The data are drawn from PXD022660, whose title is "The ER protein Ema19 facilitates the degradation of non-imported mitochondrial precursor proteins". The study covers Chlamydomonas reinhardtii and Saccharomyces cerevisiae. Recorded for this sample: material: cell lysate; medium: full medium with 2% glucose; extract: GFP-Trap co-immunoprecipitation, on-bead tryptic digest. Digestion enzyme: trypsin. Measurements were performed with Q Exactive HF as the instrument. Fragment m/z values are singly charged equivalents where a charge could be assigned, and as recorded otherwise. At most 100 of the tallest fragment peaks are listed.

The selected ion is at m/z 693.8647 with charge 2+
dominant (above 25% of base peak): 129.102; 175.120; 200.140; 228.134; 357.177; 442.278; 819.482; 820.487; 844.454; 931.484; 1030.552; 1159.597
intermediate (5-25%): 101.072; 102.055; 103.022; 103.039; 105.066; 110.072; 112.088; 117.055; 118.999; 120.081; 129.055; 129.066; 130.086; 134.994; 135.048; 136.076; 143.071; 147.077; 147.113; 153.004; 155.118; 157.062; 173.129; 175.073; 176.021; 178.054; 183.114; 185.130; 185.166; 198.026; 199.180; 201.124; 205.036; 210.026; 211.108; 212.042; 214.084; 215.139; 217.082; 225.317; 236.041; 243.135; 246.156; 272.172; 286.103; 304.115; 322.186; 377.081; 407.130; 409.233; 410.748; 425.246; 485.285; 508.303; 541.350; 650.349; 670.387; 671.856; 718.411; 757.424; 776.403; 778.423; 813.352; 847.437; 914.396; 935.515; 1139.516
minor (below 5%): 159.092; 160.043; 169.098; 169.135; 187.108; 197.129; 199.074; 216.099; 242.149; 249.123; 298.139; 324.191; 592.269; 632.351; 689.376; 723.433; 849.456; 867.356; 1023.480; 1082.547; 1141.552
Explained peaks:
* 102.055 = imm. E
* 112.088 = imm. R-17
* 147.077 = internal SS-28
* 157.062 = internal SS-18
* 169.098 = internal VS-18
* 169.135 = internal VP-28
* 175.073 = internal SS
* 175.120 = y1
* 187.108 = internal VS
* 197.129 = internal VP
* 199.074 = internal SE-18
* 200.140 = a2
* 211.108 = b2-17
* 215.139 = internal IE-28
* 217.082 = internal SE
* 228.134 = b2
* 243.135 = internal IE
* 246.156 = y2
* 286.103 = internal SSE-18
* 304.115 = internal SSE
* 357.177 = b3
* 425.246 = y4-17
* 442.278 = y4
* 541.350 = y5
* 670.387 = y6
* 757.424 = y7
* 844.454 = y8
* 931.484 = y9
* 1030.552 = y10
* 1159.597 = y11
Suggested sequence: NIEVSSSEVPVAR
Match probability: 0.99
Modifications: none
Formula: C58H99N17O22
Calculated mass: 1385.7151 Da
Precursor mass error: -0.2 ppm
Share of listed intensity explained: 49%
Bond coverage: 10 of 12
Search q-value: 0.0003